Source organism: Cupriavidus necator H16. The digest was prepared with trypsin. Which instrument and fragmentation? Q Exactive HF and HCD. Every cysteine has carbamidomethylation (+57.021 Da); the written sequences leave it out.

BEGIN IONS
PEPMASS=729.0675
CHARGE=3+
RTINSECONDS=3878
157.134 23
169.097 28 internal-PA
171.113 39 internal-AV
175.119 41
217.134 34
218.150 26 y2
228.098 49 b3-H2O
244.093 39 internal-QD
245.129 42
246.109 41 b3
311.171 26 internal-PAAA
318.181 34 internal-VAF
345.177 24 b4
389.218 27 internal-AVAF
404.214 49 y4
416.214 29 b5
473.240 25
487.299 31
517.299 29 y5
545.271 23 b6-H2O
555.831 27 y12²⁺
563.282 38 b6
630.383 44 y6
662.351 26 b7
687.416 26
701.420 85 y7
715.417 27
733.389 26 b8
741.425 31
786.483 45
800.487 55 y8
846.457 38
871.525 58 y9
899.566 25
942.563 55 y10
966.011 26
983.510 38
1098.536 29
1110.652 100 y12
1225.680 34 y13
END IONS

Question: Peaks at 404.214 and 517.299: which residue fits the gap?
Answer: The gap comes to 113.085. The residue that fits is leucine or isoleucine (L/I), residue mass 113.084.

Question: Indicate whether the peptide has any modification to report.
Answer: No, nothing to report.

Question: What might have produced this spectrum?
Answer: SSAVAFVAVQDPAAAVALLGEAK (almost certain)

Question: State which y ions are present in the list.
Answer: y2, y4, y5, y6, y7, y8, y9, y10, y12 and y13.